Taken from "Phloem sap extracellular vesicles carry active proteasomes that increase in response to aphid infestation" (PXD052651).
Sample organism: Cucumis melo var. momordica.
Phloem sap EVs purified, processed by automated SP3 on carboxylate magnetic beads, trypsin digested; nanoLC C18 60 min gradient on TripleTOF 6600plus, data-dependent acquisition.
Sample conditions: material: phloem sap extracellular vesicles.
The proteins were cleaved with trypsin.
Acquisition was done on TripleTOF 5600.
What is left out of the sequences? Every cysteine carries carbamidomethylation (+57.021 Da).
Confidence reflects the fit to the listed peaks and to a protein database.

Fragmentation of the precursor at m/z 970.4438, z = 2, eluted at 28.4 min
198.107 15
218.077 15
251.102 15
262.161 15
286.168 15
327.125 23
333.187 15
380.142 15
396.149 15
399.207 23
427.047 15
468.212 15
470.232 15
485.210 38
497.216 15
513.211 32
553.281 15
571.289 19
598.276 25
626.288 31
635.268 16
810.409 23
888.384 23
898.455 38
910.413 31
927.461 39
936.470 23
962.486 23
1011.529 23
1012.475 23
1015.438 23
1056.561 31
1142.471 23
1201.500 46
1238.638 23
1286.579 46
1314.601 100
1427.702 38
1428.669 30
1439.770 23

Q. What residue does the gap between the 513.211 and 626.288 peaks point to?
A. Difference 113.077, in line with leucine or isoleucine (L/I) (residue mass 113.084).

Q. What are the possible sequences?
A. DPNWILADSNDQTAHDK
Est. probability: 99%
Alternatives: none in contention

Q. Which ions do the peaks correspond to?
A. 470.23 is y4, 571.29 is y5, 1015.44 is y9, 1201.50 is y11, 1314.60 is y12, 1427.70 is y13, 327.13 is b3, 513.21 is b4, 626.29 is b5, 810.41 is b7, 1012.48 is b9, 553.28 is y5-H2O, 910.41 is y8-H2O, 888.38 is b16-H2O²⁺, 485.21 is a4

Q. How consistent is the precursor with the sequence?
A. Computed m/z 970.4427, giving +1.2 ppm error.

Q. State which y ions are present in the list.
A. y4, y5, y9, y11, y12 and y13.